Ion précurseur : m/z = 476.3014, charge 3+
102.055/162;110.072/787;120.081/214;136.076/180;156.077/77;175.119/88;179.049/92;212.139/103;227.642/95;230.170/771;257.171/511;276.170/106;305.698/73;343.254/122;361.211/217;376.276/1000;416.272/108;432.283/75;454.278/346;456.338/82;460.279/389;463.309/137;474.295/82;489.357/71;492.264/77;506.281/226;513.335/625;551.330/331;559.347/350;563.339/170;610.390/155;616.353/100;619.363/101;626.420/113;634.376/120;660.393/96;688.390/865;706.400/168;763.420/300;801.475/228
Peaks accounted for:
- immonium E, 102.055
- immonium H, 110.072
- whole tag, 230.170
- y(2)^2, 257.171
- b(1), 361.211
- y(1), 376.276
- a(2), 432.283
- b(2), 460.279
- y(2), 513.335
- b(3), 559.347
- y(3), 626.420
- a(4), 660.393
- b(4), 688.390
- b(5), 801.475
Putative peptide: [TMT6plex]-MVVELLHK[TMT6plex]
Conf.: 99%
Modifications: a TMT 6/10/11-plex tag on the N-terminus and a TMT 6/10/11-plex tag on K8
Formula: C60[13C]8H117N13[15N]2O15S
Mass error: +2.8 ppm
Bonds covered: 7 of 7
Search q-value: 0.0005
Precursor neutral mass: 1425.882 Da
Stretches of unproven order: none

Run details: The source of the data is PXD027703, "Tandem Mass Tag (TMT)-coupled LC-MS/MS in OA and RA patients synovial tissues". Species of origin: Homo sapiens. Conditions of this sample: run type: fraction series; material: synovial tissue; mixed groups: rheumatoid arthritis pools and osteoarthritis pools; extract: high pH reversed-phase peptide fraction. Protein cleavage by trypsin. Mass spectrometer: Q Exactive. Fragmentation method: HCD.